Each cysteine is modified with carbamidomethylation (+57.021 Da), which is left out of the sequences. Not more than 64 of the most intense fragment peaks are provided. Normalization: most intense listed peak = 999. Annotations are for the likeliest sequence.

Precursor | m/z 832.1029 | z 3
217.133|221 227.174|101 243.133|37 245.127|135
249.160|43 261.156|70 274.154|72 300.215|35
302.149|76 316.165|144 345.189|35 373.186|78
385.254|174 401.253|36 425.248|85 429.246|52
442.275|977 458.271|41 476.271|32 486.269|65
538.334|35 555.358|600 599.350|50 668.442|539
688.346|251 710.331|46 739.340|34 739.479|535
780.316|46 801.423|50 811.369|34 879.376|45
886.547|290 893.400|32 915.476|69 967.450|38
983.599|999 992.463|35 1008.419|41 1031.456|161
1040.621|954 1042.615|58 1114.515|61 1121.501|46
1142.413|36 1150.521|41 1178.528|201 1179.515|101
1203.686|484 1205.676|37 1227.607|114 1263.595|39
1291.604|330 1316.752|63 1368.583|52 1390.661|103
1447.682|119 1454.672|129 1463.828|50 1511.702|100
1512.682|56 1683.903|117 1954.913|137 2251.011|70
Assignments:
m/z 385.25: y3
m/z 442.28: y4
m/z 555.36: y5
m/z 668.44: y6
m/z 739.48: y7
m/z 886.55: y8
m/z 983.60: y9
m/z 1040.62: y10
m/z 1203.69: y11
m/z 1463.83: y13
m/z 811.37: b8
m/z 1031.46: b10
m/z 1178.53: b11
m/z 1291.60: b12
m/z 1454.67: b13
m/z 1511.70: b14
m/z 425.25: y4-NH3
m/z 538.33: y5-NH3
m/z 1227.61: b12-CH4SO
m/z 217.13: internal PF-CO
m/z 227.17: internal LL
m/z 243.13: internal LE
m/z 245.13: internal PF
m/z 261.16: internal FL
m/z 302.15: internal GPF
m/z 316.17: internal PFA
m/z 373.19: internal GPFA
m/z 429.25: internal PFAL
m/z 599.35: internal PFALLG
ID: GLEVGM(+15.99)AHGYFLYGPFALLGPLR
Probability: 0.99
Molecular formula: C119H176N28O29S | Theoretical neutral mass: 2493.2879 Da | Intensity explained: 78% | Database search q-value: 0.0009 | Source protein: Photosystem I reaction center subunit XI (psaL, Q54753) | Residues: 45-67

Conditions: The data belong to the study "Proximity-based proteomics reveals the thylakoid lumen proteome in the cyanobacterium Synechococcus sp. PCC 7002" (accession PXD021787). Species in the dataset: Synechococcus sp. and Picosynechococcus sp. PCC 7002. The sample: strain: PCC 7002; material: cells; medium: A+ medium, 37 °C, continuous light; treatment: biotin-phenol 2.5 mM 30 min then H2O2 10 mM 1 min (APEX2 labelling); extract: streptavidin enrichment of biotinylated proteins, on-bead trypsin digest. The digest was prepared with trypsin. Note that the instrument was Q Exactive HF-X. Processing: isotope clusters collapsed and converted to charge 1; other peaks left as measured.